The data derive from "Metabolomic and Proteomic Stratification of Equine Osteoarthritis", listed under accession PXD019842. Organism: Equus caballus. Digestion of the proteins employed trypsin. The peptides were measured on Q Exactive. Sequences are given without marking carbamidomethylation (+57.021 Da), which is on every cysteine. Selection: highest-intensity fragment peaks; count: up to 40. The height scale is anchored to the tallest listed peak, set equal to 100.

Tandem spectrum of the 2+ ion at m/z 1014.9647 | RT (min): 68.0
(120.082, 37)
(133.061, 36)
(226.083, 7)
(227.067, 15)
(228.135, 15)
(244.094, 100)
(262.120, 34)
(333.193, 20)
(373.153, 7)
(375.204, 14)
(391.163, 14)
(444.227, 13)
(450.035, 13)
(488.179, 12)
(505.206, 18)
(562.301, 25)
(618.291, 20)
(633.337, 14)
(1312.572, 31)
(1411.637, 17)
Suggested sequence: DQFNLVCFNEEATQWK - 0.99
Modified residues: only the fixed ones
Calculated monoisotopic mass: 2027.9047 Da
Observed mass: 2027.915 Da
Order taken from the database: D1-Q2, C7-E11, T13-Q14, W15-K16
Assigned peaks: 244.09 = b2, 120.08 = imm(F), 262.12 = int. FN, 1312.57 = y10, 562.30 = y4, 333.19 = y2, 618.29 = b5, 505.21 = b4, 1411.64 = y11, 228.14 = int. NL, 227.07 = b2-NH3, 375.20 = int. FNL, 391.16 = b3, 633.34 = y5, 444.23 = y3-NH3, 488.18 = b4-NH3, 373.15 = b3-H2O, 226.08 = b2-H2O